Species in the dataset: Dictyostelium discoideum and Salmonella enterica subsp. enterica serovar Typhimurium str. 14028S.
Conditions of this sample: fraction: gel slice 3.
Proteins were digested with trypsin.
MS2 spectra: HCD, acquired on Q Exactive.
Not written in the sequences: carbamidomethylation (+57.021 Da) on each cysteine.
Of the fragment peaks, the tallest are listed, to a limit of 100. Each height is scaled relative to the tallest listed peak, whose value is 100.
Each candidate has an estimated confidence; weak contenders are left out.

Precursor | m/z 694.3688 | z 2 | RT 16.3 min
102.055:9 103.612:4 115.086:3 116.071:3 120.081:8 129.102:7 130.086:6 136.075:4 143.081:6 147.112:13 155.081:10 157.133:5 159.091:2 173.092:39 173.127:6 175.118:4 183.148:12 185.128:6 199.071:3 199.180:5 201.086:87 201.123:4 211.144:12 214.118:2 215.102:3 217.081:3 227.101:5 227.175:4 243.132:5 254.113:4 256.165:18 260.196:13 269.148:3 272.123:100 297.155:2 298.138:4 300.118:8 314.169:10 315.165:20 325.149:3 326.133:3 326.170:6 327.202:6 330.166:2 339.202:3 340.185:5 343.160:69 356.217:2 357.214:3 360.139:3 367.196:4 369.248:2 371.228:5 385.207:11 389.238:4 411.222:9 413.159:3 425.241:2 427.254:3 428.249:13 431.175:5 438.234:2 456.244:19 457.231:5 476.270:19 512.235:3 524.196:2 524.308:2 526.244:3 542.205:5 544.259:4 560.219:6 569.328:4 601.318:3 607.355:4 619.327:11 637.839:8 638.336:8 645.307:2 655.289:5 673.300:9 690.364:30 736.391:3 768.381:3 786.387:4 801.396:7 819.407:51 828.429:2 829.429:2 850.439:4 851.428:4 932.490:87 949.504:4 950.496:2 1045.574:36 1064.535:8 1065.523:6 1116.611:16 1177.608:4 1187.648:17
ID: AEAAIIEAE(me)SEIK
Confidence in the match: 0.90
Modifications: methylation on E9 | Elemental formula: C60H102N14O23 | Intensity explained: 76% | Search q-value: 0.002 | Protein's organism: Dictyostelium discoideum | Observed mass: 1386.723 Da | Order not shown by the fragments: A1-E2
Assigned peaks:
147.112: y1+
260.196: y2+
389.238: y3+
476.270: y4+
619.327: y5+
690.364: y6+
819.407: y7+
932.490: y8+
1045.574: y9+
1116.611: y10+
1187.648: y11+
201.086: b2+
272.123: b3+
343.160: b4+
456.244: b5+
569.328: b6+
129.102: y1-H2O+
130.086: y1-NH3+
371.228: y3-H2O+
601.318: y5-H2O+
801.396: y7-H2O+
254.113: b3-H2O+
325.149: b4-H2O+
438.234: b5-H2O+
173.092: a2+
315.165: a4+
428.249: a5+
115.086: AA-CO internal
143.081: AA internal
157.133: AI-CO internal
185.128: AI internal
199.071: SE-H2O internal
199.180: II-CO internal
215.102: AE(me) internal
217.081: SE internal
227.175: II internal
243.132: IE internal
256.165: AAI internal
314.169: IEA internal
330.166: SEI internal
356.217: IIE internal
360.139: E(me)SE internal
369.248: AAII internal
385.207: EAAI internal
427.254: AIIE internal
431.175: EAE(me)S internal
457.231: IEAE(me) internal
102.055: imm E